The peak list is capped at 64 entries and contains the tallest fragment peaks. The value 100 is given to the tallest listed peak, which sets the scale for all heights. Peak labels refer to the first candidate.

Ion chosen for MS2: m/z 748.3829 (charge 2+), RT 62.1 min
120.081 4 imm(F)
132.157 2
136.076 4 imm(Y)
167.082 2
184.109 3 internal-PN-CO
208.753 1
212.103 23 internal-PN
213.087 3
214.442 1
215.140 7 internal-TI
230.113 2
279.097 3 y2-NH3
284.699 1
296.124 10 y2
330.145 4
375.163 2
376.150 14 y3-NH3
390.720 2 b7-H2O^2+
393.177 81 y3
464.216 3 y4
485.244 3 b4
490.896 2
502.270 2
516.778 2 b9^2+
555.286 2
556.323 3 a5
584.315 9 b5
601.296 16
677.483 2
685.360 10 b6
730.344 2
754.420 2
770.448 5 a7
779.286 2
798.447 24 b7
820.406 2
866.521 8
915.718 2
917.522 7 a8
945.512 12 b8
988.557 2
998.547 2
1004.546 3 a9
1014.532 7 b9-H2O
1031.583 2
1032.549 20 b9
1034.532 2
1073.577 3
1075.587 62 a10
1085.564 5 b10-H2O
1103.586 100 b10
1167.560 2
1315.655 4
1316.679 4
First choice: DRNVVTIFSAPNY
Match confidence: high, 99%
Modifications: none
Molecular formula: C67H102N18O21
Mass error: +3.0 ppm
Observed mass: 1494.751 Da

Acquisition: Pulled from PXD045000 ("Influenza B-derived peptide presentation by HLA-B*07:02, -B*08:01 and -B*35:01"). The origin of the sample is Homo sapiens. Recorded for this sample: strain: C1R.B*07:02; material: B-lymphoblastoid cells; genotype: transfected with HLA-B*07:02; treatment: uninfected; extract: HLA class I peptides immunopurified with W6/32 antibody; fraction: pool 4. The peptides were analyzed without enzymatic digestion. The mass spectrometer used for acquisition was Q Exactive.